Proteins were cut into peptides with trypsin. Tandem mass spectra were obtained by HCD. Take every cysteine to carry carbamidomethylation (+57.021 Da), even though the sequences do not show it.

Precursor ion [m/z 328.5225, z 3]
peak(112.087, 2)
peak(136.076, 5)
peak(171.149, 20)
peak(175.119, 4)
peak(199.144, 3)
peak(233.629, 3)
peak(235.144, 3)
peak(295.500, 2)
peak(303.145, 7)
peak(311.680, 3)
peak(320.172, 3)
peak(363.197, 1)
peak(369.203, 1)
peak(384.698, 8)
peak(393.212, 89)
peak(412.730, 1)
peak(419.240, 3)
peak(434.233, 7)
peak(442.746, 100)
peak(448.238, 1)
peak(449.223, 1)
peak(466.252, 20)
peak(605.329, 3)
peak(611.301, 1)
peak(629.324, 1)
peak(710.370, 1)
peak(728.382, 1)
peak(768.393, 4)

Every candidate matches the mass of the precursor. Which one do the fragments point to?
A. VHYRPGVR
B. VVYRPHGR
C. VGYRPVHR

B, i.e. VVYRPHGR. Counting the matched b and y ions gives 3 for A, 8 for B and 2 for C.

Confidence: confident, 99%
Peaks accounted for: 442.746 -> y7^2 | 393.212 -> y6^2 | 171.149 -> a2 | 466.252 -> y4 | 384.698 -> y6-NH3^2 | 434.233 -> y7-NH3^2 | 136.076 -> imm(Y) | 175.119 -> y1 | 768.393 -> y6-NH3 | 311.680 -> y5^2 | 233.629 -> y4^2 | 320.172 -> internal YR | 419.240 -> internal VYR | 199.144 -> b2 | 605.329 -> y5-NH3 | 112.087 -> imm(R-NH3) | 295.500 -> y7^3 | 449.223 -> y4-NH3 | 448.238 -> y4-H2O | 369.203 -> y3